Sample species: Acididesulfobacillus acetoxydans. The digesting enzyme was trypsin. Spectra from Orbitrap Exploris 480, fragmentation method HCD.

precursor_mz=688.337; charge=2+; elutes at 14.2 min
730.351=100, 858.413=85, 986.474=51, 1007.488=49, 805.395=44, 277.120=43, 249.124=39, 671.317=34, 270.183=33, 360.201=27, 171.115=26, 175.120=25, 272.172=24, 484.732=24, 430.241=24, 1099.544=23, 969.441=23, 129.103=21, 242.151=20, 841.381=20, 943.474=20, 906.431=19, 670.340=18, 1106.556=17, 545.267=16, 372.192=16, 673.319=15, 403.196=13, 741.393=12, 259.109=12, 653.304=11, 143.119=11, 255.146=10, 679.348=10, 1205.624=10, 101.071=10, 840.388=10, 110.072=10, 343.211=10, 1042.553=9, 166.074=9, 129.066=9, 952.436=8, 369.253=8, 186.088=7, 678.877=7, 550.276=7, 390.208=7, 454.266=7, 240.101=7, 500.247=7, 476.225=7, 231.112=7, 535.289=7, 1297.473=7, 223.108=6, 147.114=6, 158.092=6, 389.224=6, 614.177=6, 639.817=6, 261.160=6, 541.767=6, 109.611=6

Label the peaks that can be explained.
y1: 175.120
y2: 272.172
y3: 343.211
y4: 430.241
y5: 545.267
y6: 673.319
y7: 730.351
y8: 858.413
y9: 986.474
y10: 1099.544
y10++: 550.276
b2: 277.120
b3: 390.208
y1-NH3: 158.092
y2-NH3: 255.146
y8-H2O: 840.388
y8-NH3: 841.381
y9-NH3: 969.441
y9-H2O++: 484.732
y10-NH3++: 541.767
b2-H2O: 259.109
b3-H2O: 372.192
b4-H2O: 500.247
a2: 249.124
internal-QG: 186.088
internal-LQ: 242.151
internal-FL: 261.160
immonium Q: 101.071

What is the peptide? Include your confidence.
EFLQQGQDSAPR [99%]
Probable co-eluting peptide: AVVVTTPEM(ox)SAVR [z=2] - b2 171.115, b3 270.183, b4 369.253, y7 805.395, y9 1007.488, y10 1106.556, y11 1205.624